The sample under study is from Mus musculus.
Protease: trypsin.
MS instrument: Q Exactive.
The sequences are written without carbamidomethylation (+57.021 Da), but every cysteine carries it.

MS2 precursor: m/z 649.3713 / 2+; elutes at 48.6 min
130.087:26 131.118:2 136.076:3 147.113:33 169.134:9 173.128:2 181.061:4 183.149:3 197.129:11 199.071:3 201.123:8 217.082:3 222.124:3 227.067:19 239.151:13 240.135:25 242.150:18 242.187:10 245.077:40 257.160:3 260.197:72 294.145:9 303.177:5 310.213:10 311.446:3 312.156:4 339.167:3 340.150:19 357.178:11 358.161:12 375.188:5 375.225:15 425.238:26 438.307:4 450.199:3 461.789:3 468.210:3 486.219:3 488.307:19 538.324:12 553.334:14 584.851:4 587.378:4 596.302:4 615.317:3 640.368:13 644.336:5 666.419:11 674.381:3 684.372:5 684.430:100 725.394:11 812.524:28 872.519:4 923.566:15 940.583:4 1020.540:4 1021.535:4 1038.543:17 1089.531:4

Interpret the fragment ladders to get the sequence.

The precursor appears at m/z 649.3713 with charge 2+; its neutral mass is 1296.728 Da.

Stepping through the y ions from the C-terminus, beginning from water plus a proton (19.018):
y1 147.113: +128.095 = K
y2 260.197: +113.084 = L/I
y3 375.225: +115.028 = D
y4 488.307: +113.082 = L/I
y5 587.378: +99.071 = V
y6 684.430: +97.052 = P
y7 812.524: +128.094 = K
y8 940.583: +128.059 = Q
From the end of the y ladder to the whole peptide (MH+): 357.15 = unidentified residues

b ladder from the N-terminus, baseline proton = 1.007:
b2 245.077: +244.070 = perhaps D + E, or M(+15.99) + P (order unknown)
b3 358.161: +113.084 = L/I
b4 486.219: +128.058 = Q
b ion 1038.543: +552.324 = unidentified residues
Whole peptide (MH+, less water) minus the last b ion: 241.18 = perhaps K + L/I (order unknown)

From these steps alone: (244.070 Da)LQKPVLDLK. Mass does not tell L from I, so L stands for either.

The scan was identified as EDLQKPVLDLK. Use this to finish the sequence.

244.070 Da is ED, whose residues add up to 244.070.
Its calculated mass is 1296.729 Da, and the precursor gives 1296.728.

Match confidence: confident, 99%
Peak identities:
y1-NH3	130.087
y1	147.113
internal PV-CO	169.134
internal PV	197.129
a2	217.082
b2-H2O	227.067
internal LQ	242.150
y2-H2O	242.187
b2	245.077
internal QK	257.160
y2	260.197
internal PVL	310.213
b3-H2O	340.150
internal DLQ	357.178
b3	358.161
y3	375.225
internal PVLD	425.238
internal KPVL	438.307
y8-H2O++	461.789
b4-H2O	468.210
b4	486.219
y4	488.307
internal PVLDL	538.324
y10++	584.851
y5	587.378
b5-H2O	596.302
precursor-H2O++	640.368
y6-H2O	666.419
y6	684.430
y7	812.524
y8	940.583
b9-H2O	1020.540
b9-H2O isotope	1021.535
b9	1038.543